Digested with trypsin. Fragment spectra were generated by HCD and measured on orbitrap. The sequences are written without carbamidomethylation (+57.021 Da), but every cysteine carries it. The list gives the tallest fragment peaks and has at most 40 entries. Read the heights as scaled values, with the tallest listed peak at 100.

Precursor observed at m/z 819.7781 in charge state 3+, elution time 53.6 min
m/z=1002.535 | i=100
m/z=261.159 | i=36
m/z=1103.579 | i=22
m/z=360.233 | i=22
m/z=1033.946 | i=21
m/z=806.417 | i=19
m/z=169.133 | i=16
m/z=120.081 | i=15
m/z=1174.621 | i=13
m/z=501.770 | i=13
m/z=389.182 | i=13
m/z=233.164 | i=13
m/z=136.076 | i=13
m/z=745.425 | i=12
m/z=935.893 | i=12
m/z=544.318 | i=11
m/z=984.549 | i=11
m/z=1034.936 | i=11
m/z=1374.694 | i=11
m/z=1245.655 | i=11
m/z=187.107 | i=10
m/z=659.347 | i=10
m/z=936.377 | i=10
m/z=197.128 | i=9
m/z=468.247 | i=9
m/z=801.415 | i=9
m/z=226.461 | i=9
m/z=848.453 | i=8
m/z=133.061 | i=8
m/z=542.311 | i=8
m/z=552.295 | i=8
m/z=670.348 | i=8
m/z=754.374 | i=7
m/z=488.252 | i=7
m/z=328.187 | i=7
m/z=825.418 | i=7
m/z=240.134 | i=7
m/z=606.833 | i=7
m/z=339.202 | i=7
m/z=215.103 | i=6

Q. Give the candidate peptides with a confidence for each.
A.
#1 LFVVASGAPAAVEAATPVFDAIGQR	0.99

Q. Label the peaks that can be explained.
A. immonium F = 120.081; PV-CO internal = 169.133; PV internal = 197.128; a2 = 233.164; APA internal = 240.134; b2 = 261.159; PAAV internal = 339.202; b3 = 360.233; PAAVE internal = 468.247; y9(2+) = 501.770; y5 = 544.318; y10(2+) = 552.295; y6 = 659.347; b8 = 745.425; y7 = 806.417; b11 = 984.549; y9 = 1002.535; y10 = 1103.579; y11 = 1174.621; y12 = 1245.655; y13 = 1374.694